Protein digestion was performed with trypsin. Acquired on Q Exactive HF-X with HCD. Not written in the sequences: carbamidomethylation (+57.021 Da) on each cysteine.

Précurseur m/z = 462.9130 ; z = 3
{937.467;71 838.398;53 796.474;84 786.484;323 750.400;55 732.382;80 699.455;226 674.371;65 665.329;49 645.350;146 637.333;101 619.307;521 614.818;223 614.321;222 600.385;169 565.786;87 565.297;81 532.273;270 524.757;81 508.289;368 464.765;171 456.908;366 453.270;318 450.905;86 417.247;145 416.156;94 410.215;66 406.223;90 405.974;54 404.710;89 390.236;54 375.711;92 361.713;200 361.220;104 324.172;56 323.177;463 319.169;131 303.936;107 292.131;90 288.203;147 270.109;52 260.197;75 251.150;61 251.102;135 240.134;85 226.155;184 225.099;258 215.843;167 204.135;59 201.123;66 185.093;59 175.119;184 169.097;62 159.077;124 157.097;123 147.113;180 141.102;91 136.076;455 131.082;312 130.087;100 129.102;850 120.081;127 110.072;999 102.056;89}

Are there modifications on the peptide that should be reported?
No modification to report.

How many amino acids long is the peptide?
Number of residues: 12.

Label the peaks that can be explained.
175.119 is y1 | 288.203 is y2 | 417.247 is y3 | 532.273 is y4 | 619.307 is y5 | 732.382 is y6 | 565.297 is y10(2+) | 240.134 is b2-18 | 637.333 is b6-18 | 319.169 is b6-18(2+) | 375.711 is b7-18(2+) | 102.056 is a1 | 456.908 is p-18(3+) | 270.109 is int(PGD)

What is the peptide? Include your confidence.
{"EKKPGDLSDELR": "99%"}
Probably co-isolated: DYHFVSR, 2+, precursor 462.22. Ions: 361.220 is y3 | 416.156 is b3 | 508.289 is y4 | 645.350 is y5